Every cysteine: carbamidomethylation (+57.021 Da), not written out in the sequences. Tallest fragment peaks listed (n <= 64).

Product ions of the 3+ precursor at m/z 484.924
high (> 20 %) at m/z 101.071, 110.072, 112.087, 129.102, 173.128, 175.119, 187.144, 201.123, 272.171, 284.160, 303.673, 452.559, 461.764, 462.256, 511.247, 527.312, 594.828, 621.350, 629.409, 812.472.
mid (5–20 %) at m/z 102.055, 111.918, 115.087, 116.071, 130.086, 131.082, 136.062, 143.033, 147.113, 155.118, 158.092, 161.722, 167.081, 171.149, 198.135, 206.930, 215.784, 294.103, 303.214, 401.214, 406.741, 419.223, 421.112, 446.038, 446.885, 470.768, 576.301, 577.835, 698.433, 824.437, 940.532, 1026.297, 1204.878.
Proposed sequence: LSTIQNS(ph)PTKKR 99%
Modified residues: phosphorylation on S7 | Formula: C58H106N19O22P | Source protein: Protein SLX4IP (SLX4IP, Q5VYV7) | Organism: Homo sapiens | Neutral mass: 1451.750 Da | Order taken from the database: L1-S2, I4-S7, P8-K10
Explained peaks:
mz,ion
175.119,y1
173.128,a2
621.350,y11-H3PO4²⁺
629.409,y5
112.087,imm(R-NH3)
511.247,y8-NH3²⁺
812.472,y7-H3PO4
284.160,b3-H2O
101.071,imm(Q)
527.312,y9-H3PO4²⁺
201.123,b2
940.532,y8-H3PO4
577.835,y10-H3PO4²⁺
303.214,y2
406.741,y7-H3PO4²⁺
470.768,y8-H3PO4²⁺
698.433,y6-H3PO4
576.301,y9²⁺
158.092,y1-NH3

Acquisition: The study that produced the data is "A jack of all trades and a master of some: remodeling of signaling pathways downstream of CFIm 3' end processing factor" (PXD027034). The sample material stems from Homo sapiens. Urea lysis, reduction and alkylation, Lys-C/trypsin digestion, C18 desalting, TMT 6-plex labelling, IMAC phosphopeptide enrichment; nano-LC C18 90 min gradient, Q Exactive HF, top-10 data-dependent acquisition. The sample: material: cultured cells (cell line). Mass spectrometer: Q Exactive HF.